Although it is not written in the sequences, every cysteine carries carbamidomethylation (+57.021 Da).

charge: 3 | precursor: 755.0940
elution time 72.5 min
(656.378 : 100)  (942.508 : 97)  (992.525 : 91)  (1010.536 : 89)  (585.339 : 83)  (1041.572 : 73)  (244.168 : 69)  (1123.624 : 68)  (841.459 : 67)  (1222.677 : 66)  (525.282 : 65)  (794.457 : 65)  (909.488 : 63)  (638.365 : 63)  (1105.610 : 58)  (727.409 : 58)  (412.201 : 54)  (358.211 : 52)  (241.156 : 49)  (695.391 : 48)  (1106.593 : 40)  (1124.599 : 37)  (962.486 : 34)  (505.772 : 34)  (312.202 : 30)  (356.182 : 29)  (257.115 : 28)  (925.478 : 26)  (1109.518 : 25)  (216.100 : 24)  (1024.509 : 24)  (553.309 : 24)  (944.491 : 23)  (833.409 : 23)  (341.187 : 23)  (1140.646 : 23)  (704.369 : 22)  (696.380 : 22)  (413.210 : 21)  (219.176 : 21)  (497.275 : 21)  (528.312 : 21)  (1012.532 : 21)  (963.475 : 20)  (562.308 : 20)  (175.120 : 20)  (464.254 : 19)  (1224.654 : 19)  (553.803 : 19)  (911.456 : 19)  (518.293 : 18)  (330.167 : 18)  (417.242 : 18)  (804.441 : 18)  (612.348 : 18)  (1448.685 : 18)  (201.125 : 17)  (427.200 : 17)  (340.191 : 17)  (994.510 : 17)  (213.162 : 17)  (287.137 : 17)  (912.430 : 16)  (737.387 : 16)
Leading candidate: (+27.99)-VFHLLGVDTLVVTNAAGGLNPK
Chance of being right: 80%
Other candidates: something else, probability 20%
Observed mass: 2262.260 Da
Assignments:
(656.378 : 100)(y7)  (942.508 : 97)(y10)  (992.525 : 91)(b9-H2O)  (1010.536 : 89)(b9)  (585.339 : 83)(y6)  (1041.572 : 73)(y11)  (244.168 : 69)(y2)  (1123.624 : 68)(b10)  (841.459 : 67)(y9)  (1222.677 : 66)(b11)  (525.282 : 65)(b4)  (794.457 : 65)(b7)  (909.488 : 63)(b8)  (638.365 : 63)(b5)  (1105.610 : 58)(b10-H2O)  (727.409 : 58)(y8)  (412.201 : 54)(b3)  (358.211 : 52)(y3)  (241.156 : 49)(n/a)  (695.391 : 48)(b6)  (1106.593 : 40)(n/a)  (1124.599 : 37)(n/a)  (962.486 : 34)(n/a)  (505.772 : 34)(b9^2)  (312.202 : 30)(n/a)  (356.182 : 29)(n/a)  (257.115 : 28)(n/a)  (925.478 : 26)(y10-NH3)  (1109.518 : 25)(n/a)  (216.100 : 24)(internal TN)  (1024.509 : 24)(n/a)  (553.309 : 24)(b10-H2O^2)  (944.491 : 23)(n/a)  (833.409 : 23)(n/a)  (341.187 : 23)(y3-NH3)  (1140.646 : 23)(y12)  (704.369 : 22)(n/a)  (696.380 : 22)(n/a)  (413.210 : 21)(n/a)  (219.176 : 21)(n/a)  (497.275 : 21)(n/a)  (528.312 : 21)(y5)  (1012.532 : 21)(n/a)  (963.475 : 20)(n/a)  (562.308 : 20)(b10^2)  (175.120 : 20)(n/a)  (464.254 : 19)(n/a)  (1224.654 : 19)(n/a)  (553.803 : 19)(n/a)  (911.456 : 19)(n/a)  (518.293 : 18)(n/a)  (330.167 : 18)(internal DTL)  (417.242 : 18)(n/a)  (804.441 : 18)(b15^2)  (612.348 : 18)(n/a)  (1448.685 : 18)(n/a)  (201.125 : 17)(internal VT)  (427.200 : 17)(n/a)  (340.191 : 17)(n/a)  (994.510 : 17)(n/a)  (213.162 : 17)(internal LV)  (287.137 : 17)(internal TNA)  (912.430 : 16)(n/a)  (737.387 : 16)(n/a)

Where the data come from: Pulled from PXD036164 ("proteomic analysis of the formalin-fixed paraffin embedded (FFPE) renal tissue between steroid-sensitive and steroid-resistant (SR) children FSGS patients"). Sample source (organism): Homo sapiens. Pediatric focal segmental glomerulosclerosis patients were compared by steroid response to find proteins and pathways linked to steroid resistance. Formalin-fixed paraffin-embedded renal biopsies from steroid-sensitive and steroid-resistant patients were profiled by label-free LC-MS/MS proteomics. Sample conditions: material: kidney biopsy, formalin-fixed paraffin-embedded; clinical group: focal segmental glomerulosclerosis (children). Protease: trypsin. Spectra were recorded on Q Exactive HF using HCD fragmentation.